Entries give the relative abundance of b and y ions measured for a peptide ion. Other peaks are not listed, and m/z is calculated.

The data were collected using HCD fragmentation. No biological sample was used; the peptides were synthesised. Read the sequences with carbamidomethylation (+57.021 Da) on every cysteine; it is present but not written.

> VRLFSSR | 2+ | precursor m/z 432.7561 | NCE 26
175.1190 43 y1
256.1768 23 b2
262.1510 7 y2
302.1843 1 b5^2+
349.1830 14 y3
369.2609 5 b3
383.2219 14 y6^2+
496.2514 36 y4
516.3293 19 b4
603.3613 19 b5
609.3355 100 y5
690.3933 30 b6

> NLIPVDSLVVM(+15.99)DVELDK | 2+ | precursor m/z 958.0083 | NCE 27
147.1128 2 y1
228.1343 62 b2
262.1397 3 y2
341.2183 59 b3
375.2238 2 y3
438.2711 1 b4
504.2664 3 y4
603.3348 3 y5
718.3618 4 y6
739.3763 1 y13^2+
739.3985 1 b7
787.9027 66 y14^2+
844.4448 14 y15^2+
852.4825 1 b8
865.3972 7 y7
964.4656 14 y8
1063.5339 13 y9
1176.6180 4 y10
1263.6500 7 y11
1378.6770 10 y12
1477.7455 2 y13
1574.7982 100 y14
1687.8823 2 y15

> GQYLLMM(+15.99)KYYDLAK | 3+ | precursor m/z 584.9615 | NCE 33
147.1128 41 y1
186.0873 100 b2
218.1499 31 y2
331.2340 31 y3
349.1506 16 b3
446.2609 13 y4
450.7449 3 y7^2+
462.2347 3 b4
524.2626 18 y8^2+
589.7828 34 y9^2+
609.3243 18 y5
646.3249 52 y10^2+
654.3118 2 b10^2+
702.8669 28 y11^2+
772.3876 35 y6
784.3986 31 y12^2+
900.4825 25 y7
1047.5179 10 y8
1178.5585 14 y9
1291.6425 8 y10
1422.6432 1 b11

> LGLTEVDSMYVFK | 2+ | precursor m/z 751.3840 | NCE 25
147.1128 12 y1
171.1128 16 b2
284.1969 23 b3
294.1812 31 y2
385.2445 22 b4
393.2496 13 y3
514.2871 18 b5
556.3130 12 y4
609.7892 12 y10^2+
613.3555 12 b6
666.3312 16 y11^2+
687.3535 5 y5
728.3825 6 b7
774.3855 27 y6
889.4124 84 y7
946.4550 6 b9
988.4808 86 y8
1109.5183 3 b10
1117.5234 86 y9
1208.5868 5 b11
1218.5710 100 y10
1331.6552 6 y11
1388.6766 17 y12